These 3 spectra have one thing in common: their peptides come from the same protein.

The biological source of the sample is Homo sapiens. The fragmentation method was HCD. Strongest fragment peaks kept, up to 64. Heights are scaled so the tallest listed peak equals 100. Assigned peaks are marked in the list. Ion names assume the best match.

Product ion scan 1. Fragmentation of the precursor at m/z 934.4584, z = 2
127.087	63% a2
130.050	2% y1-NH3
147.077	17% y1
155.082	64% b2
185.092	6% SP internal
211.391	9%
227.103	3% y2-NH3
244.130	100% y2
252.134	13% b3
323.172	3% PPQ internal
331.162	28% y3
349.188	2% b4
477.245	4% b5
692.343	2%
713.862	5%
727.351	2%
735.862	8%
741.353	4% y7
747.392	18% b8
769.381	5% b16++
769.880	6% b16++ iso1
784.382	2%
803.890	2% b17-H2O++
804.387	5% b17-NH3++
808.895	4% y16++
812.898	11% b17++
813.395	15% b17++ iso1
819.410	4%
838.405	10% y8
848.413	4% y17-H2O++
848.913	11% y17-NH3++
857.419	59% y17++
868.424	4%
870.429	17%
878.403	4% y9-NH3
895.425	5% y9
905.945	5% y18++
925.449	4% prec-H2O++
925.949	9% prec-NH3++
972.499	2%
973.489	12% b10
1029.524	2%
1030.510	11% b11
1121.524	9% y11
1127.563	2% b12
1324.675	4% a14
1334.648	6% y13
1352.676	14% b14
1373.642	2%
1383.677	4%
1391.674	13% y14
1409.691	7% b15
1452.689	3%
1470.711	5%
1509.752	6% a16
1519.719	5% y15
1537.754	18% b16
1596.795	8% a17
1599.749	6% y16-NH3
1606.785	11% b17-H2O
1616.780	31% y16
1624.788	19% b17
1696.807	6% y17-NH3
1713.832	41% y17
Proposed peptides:
- GPPPQGGRPQ[Deamidated]GPPQGQSPQ	99%

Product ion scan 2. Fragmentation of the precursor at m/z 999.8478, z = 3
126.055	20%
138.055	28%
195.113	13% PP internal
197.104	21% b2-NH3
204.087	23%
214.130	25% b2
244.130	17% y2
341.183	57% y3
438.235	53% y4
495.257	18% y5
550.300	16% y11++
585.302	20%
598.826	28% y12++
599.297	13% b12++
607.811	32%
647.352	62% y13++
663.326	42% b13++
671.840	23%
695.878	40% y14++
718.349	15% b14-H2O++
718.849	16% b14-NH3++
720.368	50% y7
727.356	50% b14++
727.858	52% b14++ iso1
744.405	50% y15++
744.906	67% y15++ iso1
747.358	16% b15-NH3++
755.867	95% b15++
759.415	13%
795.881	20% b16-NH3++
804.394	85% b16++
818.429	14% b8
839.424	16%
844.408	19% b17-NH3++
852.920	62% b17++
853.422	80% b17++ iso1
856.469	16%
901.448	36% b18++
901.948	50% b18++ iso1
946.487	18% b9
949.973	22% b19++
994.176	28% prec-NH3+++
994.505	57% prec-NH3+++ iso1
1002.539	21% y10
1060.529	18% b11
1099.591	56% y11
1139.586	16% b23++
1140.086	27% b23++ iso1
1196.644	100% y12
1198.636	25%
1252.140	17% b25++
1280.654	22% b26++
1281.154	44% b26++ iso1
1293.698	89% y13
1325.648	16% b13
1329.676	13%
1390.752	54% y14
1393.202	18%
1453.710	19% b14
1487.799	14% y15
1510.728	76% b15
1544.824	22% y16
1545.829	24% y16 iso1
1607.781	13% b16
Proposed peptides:
- GRPQGPPQQGGHQQGPPPPPPGKPQGPPPQ	99%

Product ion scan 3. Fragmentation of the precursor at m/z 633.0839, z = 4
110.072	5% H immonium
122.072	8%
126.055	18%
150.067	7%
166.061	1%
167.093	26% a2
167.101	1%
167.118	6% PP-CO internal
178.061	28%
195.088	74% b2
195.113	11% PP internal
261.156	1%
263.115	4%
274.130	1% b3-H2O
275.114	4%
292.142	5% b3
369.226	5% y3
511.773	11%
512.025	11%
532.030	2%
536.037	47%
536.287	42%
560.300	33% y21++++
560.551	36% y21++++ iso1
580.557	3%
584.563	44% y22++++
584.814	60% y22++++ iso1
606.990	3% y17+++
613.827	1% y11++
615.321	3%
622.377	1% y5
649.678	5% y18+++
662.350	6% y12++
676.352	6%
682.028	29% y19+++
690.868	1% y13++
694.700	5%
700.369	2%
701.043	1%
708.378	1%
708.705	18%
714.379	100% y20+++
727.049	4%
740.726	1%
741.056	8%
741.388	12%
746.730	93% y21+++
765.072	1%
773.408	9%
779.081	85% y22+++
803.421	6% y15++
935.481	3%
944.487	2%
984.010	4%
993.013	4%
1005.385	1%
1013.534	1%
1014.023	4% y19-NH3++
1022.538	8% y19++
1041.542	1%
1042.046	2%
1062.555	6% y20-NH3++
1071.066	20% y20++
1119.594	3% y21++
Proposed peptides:
- GHPPPPQGRPQGPPQQGGHPRPPR	99%

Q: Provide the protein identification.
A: Salivary acidic proline-rich phosphoprotein 1/2 (PRH1, P02810).

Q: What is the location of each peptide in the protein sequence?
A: GHPPPPQGRPQGPPQQGGHPRPPR (99-122), GRPQGPPQQGGHQQGPPPPPPGKPQGPPPQ (123-152), GPPPQGGRPQGPPQGQSPQ (148-166).

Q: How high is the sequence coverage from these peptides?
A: 41% coverage, from 68 of 166 residues.